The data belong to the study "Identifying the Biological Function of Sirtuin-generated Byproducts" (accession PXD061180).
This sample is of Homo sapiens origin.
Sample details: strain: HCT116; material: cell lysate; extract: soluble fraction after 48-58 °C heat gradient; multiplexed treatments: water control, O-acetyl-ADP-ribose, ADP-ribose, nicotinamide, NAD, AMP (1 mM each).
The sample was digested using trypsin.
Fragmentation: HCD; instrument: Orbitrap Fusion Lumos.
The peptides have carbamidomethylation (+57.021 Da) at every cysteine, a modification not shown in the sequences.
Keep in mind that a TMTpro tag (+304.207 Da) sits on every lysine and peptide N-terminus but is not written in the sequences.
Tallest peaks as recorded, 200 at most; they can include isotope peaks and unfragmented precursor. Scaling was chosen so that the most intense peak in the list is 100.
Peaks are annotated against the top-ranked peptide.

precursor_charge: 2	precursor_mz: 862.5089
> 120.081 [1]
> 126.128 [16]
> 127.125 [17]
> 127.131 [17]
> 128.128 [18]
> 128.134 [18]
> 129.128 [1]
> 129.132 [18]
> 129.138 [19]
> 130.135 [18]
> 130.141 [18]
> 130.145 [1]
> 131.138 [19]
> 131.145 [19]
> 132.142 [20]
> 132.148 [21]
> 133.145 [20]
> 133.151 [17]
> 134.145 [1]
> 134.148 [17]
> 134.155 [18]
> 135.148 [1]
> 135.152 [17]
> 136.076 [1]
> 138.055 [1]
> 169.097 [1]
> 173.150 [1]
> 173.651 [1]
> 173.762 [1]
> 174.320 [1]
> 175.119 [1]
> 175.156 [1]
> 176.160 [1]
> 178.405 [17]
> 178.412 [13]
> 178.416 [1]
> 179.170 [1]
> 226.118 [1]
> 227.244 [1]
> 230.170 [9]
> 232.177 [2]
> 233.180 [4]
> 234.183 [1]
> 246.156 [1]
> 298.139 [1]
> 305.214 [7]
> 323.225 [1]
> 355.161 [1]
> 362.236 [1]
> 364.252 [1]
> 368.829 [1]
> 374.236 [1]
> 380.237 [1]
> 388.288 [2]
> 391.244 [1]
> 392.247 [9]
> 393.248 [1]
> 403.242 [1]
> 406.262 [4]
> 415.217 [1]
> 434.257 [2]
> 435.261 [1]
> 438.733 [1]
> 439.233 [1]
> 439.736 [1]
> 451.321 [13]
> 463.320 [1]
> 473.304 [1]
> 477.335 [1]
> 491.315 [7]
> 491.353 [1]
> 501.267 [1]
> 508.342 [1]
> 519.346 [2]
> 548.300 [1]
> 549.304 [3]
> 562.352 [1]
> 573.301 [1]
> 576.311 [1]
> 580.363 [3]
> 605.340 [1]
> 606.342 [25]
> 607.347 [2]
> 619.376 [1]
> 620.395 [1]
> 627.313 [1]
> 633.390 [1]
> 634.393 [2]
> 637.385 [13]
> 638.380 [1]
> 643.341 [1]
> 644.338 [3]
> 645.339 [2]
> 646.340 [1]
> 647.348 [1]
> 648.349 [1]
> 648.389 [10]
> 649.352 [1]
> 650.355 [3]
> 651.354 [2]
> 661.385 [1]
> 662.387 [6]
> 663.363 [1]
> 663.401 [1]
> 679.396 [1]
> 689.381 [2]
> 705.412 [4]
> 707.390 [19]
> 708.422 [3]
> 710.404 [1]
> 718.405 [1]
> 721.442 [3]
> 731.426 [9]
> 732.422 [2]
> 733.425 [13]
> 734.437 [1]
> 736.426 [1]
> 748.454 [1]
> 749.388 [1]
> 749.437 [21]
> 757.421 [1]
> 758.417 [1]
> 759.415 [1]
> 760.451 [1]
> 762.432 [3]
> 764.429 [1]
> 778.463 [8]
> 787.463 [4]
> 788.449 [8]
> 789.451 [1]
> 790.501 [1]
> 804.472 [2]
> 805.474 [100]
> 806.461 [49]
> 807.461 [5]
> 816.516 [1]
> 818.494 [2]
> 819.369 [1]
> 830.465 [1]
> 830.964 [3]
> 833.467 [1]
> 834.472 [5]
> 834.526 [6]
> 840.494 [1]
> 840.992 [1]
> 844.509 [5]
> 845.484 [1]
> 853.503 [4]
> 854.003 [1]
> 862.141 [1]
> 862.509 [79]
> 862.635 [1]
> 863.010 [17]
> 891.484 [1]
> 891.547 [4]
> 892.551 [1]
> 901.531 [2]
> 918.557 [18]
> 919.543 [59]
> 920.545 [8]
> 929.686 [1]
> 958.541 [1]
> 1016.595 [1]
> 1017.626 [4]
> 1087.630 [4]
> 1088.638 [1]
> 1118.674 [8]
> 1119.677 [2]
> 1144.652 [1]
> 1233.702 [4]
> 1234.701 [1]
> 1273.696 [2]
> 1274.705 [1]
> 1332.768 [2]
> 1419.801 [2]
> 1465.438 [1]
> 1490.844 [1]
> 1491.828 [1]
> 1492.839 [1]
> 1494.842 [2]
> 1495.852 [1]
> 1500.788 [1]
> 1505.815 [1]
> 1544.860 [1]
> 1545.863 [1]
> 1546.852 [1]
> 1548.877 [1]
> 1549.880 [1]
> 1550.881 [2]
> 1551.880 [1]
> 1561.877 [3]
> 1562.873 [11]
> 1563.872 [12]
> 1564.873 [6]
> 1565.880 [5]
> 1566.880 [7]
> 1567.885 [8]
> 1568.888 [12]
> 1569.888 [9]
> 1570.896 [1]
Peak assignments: 451.32 [y1 +K], 580.36 [y2 +E], 637.39 [y3 +G], 708.42 [y4 +A], 805.47 [y5 +P], 403.24 [y5(2+)], 918.56 [y6 +I], 1017.63 [y7 +V], 1118.67 [y8 +T], 1233.70 [y9 +D], 1332.77 [y10 +V], 392.25 [b1 +S], 491.32 [b2 +V], 606.34 [b3 +D], 707.39 [b4 +T], 806.46 [b5 +V], 919.54 [b6 +I], 1016.60 [b7 +P], 1087.63 [b8 +A], 1144.65 [b9 +G], 1273.70 [b10 +E], 562.35 [y2-H2O], 619.38 [y3-H2O], 787.46 [y5-H2O], 473.30 [b2-H2O], 689.38 [b4-H2O], 788.45 [b5-H2O], 901.53 [b6-H2O], 364.25 [a1], 463.32 [a2], 679.40 [a4], 778.46 [a5], 891.55 [a6], 853.50 [precursor-H2O(2+)], 862.51 [precursor(2+)], 169.10 [int. PA], 226.12 [int. PAG], 355.16 [int. PAGE], 415.22 [int. VDTV], 305.21 [whole tag], 126.13 [reporter ion], 127.13 [reporter ion], 127.13 [reporter ion], 128.13 [reporter ion], 128.13 [reporter ion], 129.13 [reporter ion], 129.13 [reporter ion], 129.14 [reporter ion], 130.14 [reporter ion], 130.14 [reporter ion], 130.15 [reporter ion], 131.14 [reporter ion], 131.15 [reporter ion], 132.14 [reporter ion], 132.15 [reporter ion], 133.15 [reporter ion], 133.15 [reporter ion], 134.15 [reporter ion], 134.15 [reporter ion], 134.16 [reporter ion], 135.15 [reporter ion], 135.15 [reporter ion], 393.25 [b1 iso1], 607.35 [b3 iso1], 789.45 [b5-H2O iso1], 807.46 [b5 iso1], 854.00 [precursor-H2O(2+) iso1], 863.01 [precursor(2+) iso1], 892.55 [a6 iso1], 920.55 [b6 iso1], 1088.64 [b8 iso1], 1119.68 [y8 iso1], 1234.70 [y9 iso1], 1274.71 [b10 iso1]
Proposed peptide: SVDTVIPAGEK (0.99)
Mods: only the fixed ones | Calculated monoisotopic mass: 1723.0013 Da | Precursor mass error: +1.1 ppm | Explained intensity: 73% | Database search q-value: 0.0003 | Protein's organism: Homo sapiens | Neutral mass: 1723.003 Da | Order not shown by the fragments: none